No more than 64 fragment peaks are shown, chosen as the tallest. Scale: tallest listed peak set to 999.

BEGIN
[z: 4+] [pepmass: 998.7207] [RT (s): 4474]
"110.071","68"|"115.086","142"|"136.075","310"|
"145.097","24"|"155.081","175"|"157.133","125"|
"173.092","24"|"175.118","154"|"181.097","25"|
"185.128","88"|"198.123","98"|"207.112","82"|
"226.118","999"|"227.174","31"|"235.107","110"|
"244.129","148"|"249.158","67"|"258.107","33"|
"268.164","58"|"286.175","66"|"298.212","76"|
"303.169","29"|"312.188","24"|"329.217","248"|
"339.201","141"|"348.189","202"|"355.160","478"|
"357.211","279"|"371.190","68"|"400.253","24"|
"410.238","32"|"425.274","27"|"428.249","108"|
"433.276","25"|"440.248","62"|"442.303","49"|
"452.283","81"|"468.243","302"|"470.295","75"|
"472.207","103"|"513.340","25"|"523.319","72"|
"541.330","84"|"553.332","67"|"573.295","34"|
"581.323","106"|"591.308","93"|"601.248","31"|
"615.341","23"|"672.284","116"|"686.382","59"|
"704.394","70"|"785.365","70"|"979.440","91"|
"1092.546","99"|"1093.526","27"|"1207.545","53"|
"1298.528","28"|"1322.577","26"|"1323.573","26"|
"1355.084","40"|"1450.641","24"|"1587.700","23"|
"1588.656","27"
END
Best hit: ATAILAYLPQELLGTSC[Carbamidomethyl]YEYFHQDDIGHLAEC[Carbamidomethyl]HR, almost certain, 99%
Modified residues: carbamidomethylation on C17 and carbamidomethylation on C32
Formula: C177H263N47O55S2
Calculated mass: 3990.8669 Da
Error: -3.3 ppm
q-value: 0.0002
Protein: Basic helix-loop-helix ARNT-like protein 1 (BMAL1, O00327)
Location: 357-390
Order taken from the database: A1-T2, L8-F21, G27-H28, C32-H33
Ion assignments: H immonium 110.07 | Y immonium 136.08 | a2 145.10 | b2-H2O 155.08 | internal AI-CO 157.13 | b2 173.09 | y1 175.12 | internal AI 185.13 | internal AY-CO 207.11 | b3-H2O 226.12 | internal IL 227.17 | internal AY 235.11 | b3 244.13 | internal QE 258.11 | internal TAI-H2O 268.16 | internal TAI 286.18 | internal AIL 298.21 | a4 329.22 | b4-H2O 339.20 | internal LAY 348.19 | internal PQE 355.16 | b4 357.21 | internal QEL 371.19 | a5 442.30 | b5-H2O 452.28 | internal LPQE 468.24 | b5 470.30 | y3 472.21 | a6 513.34 | b6-H2O 523.32 | b6 541.33 | internal PQELL 581.32 | y4 601.25 | y5 672.28 | b7-H2O 686.38 | b7 704.39 | y6 785.37 | y8 979.44 | y9 1092.55 | y10 1207.55 | y11 1322.58 | y11 isotope 1323.57 | y12 1450.64 | y13 1587.70

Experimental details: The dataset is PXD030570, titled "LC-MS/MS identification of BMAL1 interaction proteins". Sample species: Homo sapiens. Cleaved with trypsin. Instrument: Q Exactive; fragmentation: HCD.